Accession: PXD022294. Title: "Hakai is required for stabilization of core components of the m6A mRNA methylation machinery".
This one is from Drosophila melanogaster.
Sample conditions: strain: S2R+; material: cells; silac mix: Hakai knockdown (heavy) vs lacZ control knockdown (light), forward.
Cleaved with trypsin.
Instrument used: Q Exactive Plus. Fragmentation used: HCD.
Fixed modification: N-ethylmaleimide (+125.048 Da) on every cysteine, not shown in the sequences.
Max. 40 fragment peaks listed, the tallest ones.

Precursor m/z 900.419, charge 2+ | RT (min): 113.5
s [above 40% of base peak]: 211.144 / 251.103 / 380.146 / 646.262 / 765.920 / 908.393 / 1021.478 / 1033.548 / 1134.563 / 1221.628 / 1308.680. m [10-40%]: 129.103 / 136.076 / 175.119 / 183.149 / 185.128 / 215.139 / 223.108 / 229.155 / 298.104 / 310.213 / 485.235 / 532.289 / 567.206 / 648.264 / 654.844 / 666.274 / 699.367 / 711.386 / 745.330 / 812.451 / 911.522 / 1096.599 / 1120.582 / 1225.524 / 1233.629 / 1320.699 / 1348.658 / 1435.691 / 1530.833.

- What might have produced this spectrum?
  1) YSNSDVIIYVGCGER, probability 99%

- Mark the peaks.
  136.076 Imm-Y, 175.119 y1, 223.108 a2, 251.103 b2, 567.206 b5, 646.262 y5, 648.264 b6-18, 666.274 b6, 745.330 y6, 908.393 y7, 1021.478 y8, 1134.563 y9, 1233.629 y10, 1348.658 y11, 1435.691 y12

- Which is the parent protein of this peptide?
  V-type proton ATPase catalytic subunit A isoform 1 (Vha68-1, P48602), residues 263 to 277; it is shared, with other genes numbering 2.

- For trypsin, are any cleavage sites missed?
  Missed sites: 0.

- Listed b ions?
  b2, b5 and b6.

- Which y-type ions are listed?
  y1, y5, y6, y7, y8, y9, y10, y11 and y12.